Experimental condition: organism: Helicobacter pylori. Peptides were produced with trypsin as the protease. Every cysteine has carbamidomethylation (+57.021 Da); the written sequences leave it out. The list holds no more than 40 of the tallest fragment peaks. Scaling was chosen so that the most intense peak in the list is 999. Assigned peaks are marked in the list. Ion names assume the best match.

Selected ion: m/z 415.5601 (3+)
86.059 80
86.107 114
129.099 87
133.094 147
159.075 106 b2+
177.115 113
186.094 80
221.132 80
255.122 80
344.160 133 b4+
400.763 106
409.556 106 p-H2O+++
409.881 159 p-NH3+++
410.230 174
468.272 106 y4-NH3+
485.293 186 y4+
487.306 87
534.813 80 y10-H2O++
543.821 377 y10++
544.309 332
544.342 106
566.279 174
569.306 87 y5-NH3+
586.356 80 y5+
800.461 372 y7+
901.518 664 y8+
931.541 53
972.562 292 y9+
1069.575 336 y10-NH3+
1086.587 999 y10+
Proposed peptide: GTNATTITPGRR
Confidence in the match: near certain, 99%
Modifications: none | Chemical formula: C50H89N19O18 | Calculated mass: 1243.6633 Da | Bond coverage: 6 of 11 | Organism: Helicobacter pylori | Precursor neutral mass: 1243.658 Da | Cleavage: one end was not made by the enzyme | Order not fixed by the main ion series: G1-T2, T6-I7, P9-R12